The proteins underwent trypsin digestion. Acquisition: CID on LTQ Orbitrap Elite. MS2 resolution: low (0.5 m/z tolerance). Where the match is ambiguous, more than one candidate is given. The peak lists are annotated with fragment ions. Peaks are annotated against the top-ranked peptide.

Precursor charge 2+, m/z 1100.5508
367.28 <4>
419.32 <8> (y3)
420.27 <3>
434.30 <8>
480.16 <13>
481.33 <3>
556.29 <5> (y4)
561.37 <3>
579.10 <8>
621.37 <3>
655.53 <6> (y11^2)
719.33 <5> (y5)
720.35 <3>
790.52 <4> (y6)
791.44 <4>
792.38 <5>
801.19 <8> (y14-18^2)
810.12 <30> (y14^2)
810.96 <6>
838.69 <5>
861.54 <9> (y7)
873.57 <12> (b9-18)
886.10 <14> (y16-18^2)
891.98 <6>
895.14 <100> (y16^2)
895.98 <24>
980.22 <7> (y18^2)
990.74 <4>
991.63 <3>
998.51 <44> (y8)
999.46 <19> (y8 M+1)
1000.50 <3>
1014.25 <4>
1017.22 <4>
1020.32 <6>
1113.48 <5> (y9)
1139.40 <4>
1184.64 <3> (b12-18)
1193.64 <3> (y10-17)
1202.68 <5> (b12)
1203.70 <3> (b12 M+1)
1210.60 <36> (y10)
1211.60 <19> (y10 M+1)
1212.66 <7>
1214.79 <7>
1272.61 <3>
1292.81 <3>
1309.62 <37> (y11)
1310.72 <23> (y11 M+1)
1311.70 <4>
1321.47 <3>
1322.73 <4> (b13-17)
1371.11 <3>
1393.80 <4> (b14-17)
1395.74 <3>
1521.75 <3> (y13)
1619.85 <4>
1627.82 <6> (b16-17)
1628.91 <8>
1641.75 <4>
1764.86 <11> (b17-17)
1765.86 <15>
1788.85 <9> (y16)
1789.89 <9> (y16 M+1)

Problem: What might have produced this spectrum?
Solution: QLGLP[Oxidation]GPPDVPDHAAYHPFR
ID confidence: 90%